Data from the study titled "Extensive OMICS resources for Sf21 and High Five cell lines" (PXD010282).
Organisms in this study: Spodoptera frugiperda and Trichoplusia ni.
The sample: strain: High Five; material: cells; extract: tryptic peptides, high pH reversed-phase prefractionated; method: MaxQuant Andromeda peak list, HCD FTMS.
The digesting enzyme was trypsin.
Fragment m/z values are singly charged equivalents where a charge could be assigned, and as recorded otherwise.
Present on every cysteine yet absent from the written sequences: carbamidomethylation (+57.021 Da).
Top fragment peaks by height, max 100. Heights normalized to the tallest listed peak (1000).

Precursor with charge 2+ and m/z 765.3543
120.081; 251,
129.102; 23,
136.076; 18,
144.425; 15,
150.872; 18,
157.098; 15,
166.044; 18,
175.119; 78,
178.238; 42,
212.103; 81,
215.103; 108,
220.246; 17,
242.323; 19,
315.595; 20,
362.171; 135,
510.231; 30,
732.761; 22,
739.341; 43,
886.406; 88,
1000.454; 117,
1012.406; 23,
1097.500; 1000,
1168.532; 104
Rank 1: VDFAPNFTQYGDR, 99%
Chemical formula: C69H96N18O22
Mass error: -0.4 ppm
Explained intensity: 90%
Backbone bonds with an ion: 8 of 12
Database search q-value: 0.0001
Order not fixed by the main ion series: V1-D2, T8-Q9, Y10-D12
Fragment annotation:
1097.500 y9+
120.081 imm F
362.171 b3+
1000.454 y8+
215.103 b2+
1168.532 y10+
886.406 y7+
212.103 internal-PN
175.119 y1+
739.341 y6+
510.231 y4+
136.076 imm Y